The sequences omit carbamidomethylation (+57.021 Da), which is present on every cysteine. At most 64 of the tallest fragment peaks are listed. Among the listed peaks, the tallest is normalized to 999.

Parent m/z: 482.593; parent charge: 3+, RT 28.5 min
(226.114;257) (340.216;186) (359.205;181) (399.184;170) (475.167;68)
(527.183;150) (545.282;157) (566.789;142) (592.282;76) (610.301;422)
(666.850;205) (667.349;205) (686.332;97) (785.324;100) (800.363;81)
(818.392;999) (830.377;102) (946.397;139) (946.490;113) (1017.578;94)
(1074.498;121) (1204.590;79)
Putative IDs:
1. LLSWKPESDDKK | near certain
Modifications: none | Formula: C65H104N16O21 | Calculated mass: 1444.7562 Da | Intensity explained: 54% | Cleavages seen: 6 of 11 | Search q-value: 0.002 | Taxon: Flavobacterium johnsoniae | Precursor neutral mass: 1444.757 Da | Cleavage: one end was not made by the enzyme | Residues whose order the peaks leave open: P6-E7, S8-K12
Assignments: {"y7+": 818.392, "y10++": 610.301, "y11++": 666.850, "y11++ iso1": 667.349, "y9++": 566.789, "y8+": 946.490, "y7-H2O+": 800.363, "y5+": 592.282}

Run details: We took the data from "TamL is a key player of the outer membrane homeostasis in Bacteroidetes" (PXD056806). Origin (species): Flavobacterium johnsoniae. The sample: medium: CYE medium. Proteins were proteolysed with trypsin. Recorded on timsTOF Pro.